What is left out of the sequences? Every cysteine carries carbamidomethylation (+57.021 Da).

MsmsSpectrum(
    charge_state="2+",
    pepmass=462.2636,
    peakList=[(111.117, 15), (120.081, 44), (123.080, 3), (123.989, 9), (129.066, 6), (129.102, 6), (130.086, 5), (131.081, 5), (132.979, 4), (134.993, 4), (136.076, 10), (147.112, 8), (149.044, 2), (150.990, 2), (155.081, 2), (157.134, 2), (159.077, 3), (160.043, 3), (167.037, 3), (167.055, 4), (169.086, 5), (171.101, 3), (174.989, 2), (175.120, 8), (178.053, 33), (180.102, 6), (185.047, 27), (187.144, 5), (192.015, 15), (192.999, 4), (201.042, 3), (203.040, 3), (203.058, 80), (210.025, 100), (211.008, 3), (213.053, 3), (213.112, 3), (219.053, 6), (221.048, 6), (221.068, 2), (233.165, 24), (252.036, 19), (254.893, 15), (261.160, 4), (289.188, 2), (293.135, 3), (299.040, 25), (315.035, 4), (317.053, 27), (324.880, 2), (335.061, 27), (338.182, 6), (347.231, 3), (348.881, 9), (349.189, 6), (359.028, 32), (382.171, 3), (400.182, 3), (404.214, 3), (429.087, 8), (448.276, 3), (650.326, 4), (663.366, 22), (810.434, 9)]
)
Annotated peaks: y(1) 147.112 | y(3) 347.231 | y(4) 448.276 | y(6) 663.366 | y(7) 810.434 | b(2) 261.160 | y(1)-H2O 129.102 | y(1)-NH3 130.086 | a(2) 233.165 | imm F 120.081
First choice: LFNTTTVK (0.98)
Calculated mass: 922.5124 Da
Bonds covered: 5 of 7
Observed mass: 922.513 Da

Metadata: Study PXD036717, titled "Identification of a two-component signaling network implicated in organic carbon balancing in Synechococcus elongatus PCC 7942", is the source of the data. Biological source: Synechococcus elongatus PCC 7942 = FACHB-805. The study looks for two-component signaling proteins in Synechococcus elongatus PCC 7942 that may sense sugar or energy status, using a strain engineered to export sucrose (CscB-SPS). Proximity labeling with APEX2 fused to RpaA, CikB, ManS or NblS mapped the protein interactors of each factor against the parent strain without the fusion. The runs here are combined search outputs for each bait-versus-control comparison. Conditions of this sample: strain: PCC 7942; material: cells; genotype: sucrose export strain (CscB-SPS); extract: streptavidin-enriched biotinylated proteins; comparison: ManS-APEX2 bait versus parent strain without fusion. The digesting enzyme was trypsin. Spectra from Q Exactive. Peaks come from MaxQuant's processed lists, in which most multiply charged fragments are given as 1+.